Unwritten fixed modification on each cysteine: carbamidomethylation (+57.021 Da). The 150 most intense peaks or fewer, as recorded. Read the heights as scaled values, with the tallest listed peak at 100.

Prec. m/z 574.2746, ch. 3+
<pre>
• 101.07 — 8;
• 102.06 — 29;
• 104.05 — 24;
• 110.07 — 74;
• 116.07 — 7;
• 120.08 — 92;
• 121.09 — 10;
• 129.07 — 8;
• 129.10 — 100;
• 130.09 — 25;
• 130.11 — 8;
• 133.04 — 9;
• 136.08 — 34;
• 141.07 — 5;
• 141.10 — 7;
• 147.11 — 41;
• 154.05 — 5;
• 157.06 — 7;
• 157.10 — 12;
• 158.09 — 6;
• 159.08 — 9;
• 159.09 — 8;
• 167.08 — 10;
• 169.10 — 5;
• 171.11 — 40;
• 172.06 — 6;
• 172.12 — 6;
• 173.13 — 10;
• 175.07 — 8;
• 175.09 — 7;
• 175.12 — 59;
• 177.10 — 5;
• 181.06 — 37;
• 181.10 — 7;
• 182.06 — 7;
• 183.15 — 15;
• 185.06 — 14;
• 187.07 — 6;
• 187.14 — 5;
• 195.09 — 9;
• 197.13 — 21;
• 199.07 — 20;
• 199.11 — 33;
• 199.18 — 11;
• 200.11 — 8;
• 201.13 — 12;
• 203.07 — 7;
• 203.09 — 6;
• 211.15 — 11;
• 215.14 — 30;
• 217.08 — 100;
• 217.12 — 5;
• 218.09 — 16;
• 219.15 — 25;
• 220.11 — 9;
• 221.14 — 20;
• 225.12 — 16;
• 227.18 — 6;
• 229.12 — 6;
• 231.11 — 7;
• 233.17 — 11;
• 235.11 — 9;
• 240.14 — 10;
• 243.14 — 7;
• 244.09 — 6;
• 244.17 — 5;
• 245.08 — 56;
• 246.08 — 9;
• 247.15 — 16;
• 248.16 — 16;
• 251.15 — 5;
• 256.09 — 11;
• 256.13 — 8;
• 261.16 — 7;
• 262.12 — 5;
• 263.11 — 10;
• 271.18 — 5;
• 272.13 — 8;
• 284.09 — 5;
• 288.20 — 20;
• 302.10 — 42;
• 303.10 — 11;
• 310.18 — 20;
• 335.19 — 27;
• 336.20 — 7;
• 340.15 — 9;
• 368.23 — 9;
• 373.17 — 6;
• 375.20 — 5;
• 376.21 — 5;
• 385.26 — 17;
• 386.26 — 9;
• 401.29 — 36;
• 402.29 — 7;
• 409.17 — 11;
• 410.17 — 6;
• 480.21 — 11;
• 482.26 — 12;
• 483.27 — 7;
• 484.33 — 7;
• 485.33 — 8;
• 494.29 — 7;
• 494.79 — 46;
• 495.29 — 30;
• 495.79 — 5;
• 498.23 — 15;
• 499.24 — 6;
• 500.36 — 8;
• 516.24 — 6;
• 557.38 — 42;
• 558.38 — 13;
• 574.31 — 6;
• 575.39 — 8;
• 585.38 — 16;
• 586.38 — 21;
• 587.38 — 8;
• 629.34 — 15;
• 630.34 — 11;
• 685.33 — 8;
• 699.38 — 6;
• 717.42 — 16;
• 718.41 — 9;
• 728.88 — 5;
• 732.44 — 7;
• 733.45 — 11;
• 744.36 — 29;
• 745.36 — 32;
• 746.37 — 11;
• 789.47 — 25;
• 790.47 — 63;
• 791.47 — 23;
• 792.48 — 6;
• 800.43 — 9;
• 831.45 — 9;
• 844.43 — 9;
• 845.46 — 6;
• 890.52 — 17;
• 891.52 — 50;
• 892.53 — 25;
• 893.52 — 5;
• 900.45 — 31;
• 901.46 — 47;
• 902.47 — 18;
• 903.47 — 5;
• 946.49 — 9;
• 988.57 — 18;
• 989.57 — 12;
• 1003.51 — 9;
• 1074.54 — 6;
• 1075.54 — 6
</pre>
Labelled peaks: 175.12 [y1 +R]; 288.20 [y2 +L]; 401.29 [y3 +L]; 500.36 [y4 +V]; 557.38 [y5 +G]; 717.42 [y6 +C]; 831.45 [y7 +N]; 946.49 [y8 +D]; 1003.51 [y9 +G]; 1074.54 [y10 +A]; 243.14 [b2 +EL]; 516.24 [b5 +DSA]; 158.09 [y1-NH3]; 271.18 [y2-NH3]; 225.12 [b2-H2O]; 340.15 [b3-H2O]; 102.06 [a1]; 215.14 [a2]; 104.05 [imm M]; 133.04 [imm C(cam)]; 402.29 [y3 M+1]; 558.38 [y5 M+1]; 1075.54 [y10 M+1]
Sequence: ELDSAMAGDNCGVLLR
Confidence in the match: 99%
Monoisotopic mass: 1719.7920 Da
Matched intensity: 16%
Cleavages seen: 12 of 15
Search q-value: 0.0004
Protein match: Elongation factor Tu (TUF1, Q5ABC3)
Location: 292-307
Observed mass: 1719.802 Da
Looks chimeric with: DEGVDFFSTK [z=2] - 147.11 [y1]; 245.08 [b2]; 248.16 [y2]; 302.10 [b3]; 335.19 [y3]; 482.26 [y4]; 744.36 [y6]; 900.45 [y8]

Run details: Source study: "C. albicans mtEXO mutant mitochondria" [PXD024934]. The analysed material came from Candida albicans. Sample conditions: material: isolated mitochondria; extract: FASP trypsin digest. Protease: trypsin. Setup: LTQ Orbitrap Elite, HCD.